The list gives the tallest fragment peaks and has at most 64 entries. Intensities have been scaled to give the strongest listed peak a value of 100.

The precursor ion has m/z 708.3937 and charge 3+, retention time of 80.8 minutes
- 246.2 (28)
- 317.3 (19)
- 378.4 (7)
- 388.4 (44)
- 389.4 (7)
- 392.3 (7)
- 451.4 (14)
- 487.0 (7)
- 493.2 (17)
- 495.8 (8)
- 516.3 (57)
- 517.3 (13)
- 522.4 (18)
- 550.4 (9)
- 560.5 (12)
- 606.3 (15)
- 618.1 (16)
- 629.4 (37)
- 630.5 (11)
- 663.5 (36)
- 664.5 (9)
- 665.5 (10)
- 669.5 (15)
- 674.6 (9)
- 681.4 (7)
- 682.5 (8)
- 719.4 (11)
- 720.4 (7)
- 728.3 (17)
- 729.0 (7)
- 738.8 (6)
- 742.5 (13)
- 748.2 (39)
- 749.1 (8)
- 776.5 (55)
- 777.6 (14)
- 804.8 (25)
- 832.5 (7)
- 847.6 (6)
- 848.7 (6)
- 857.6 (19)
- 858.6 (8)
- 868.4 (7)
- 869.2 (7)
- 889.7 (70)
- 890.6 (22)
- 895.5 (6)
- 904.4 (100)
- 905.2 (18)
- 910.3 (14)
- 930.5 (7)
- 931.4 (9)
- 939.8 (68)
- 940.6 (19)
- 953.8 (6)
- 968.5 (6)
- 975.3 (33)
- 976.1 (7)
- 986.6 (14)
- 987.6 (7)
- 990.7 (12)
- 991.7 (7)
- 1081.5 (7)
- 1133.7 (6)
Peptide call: (+304.21)-SSALLLTM(+15.99)EDLLQAAAR, probability 99%
Molecular formula: C84[13C]7H159N24[15N]O30S | Calculated monoisotopic mass: 2122.1611 Da | Source protein: Peroxisomal ATPase PEX6 (Pex6, P54777) | Position in protein: 939-955 | Stretches of unproven order: S2-A3
Fragment assignments:
246.2 → y_2
317.3 → y_3
388.4 → y_4
516.3 → y_5
629.4 → y_6
742.5 → y_7
857.6 → y_8
986.6 → y_9
1133.7 → y_10
618.1 → y_11^2+
674.6 → y_12^2+
392.3 → b_1
550.4 → b_3
663.5 → b_4
776.5 → b_5
889.7 → b_6
990.7 → b_7
748.2 → b_11^2+
804.8 → b_12^2+
904.4 → b_14^2+
939.8 → b_15^2+
975.3 → b_16^2+
665.5 → y_12-H2O^2+
560.5 → b_8-H2O^2+
682.5 → b_10-H2O^2+
451.4 → a_2
522.4 → a_3
389.4 → y_4 isotope
517.3 → y_5 isotope
630.5 → y_6 isotope
664.5 → b_4 isotope
777.6 → b_5 isotope
858.6 → y_8 isotope
890.6 → b_6 isotope
987.6 → y_9 isotope
991.7 → b_7 isotope

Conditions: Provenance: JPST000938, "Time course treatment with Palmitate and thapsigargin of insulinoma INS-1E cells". The sample derives from Rattus rattus. Sample conditions: material: INS-1E insulinoma cells; strain: INS-1E. Proteins were cut into peptides with trypsin. Instrument: LTQ Orbitrap Velos (fragmentation by CID). Fragment m/z values are accurate only to about 0.5.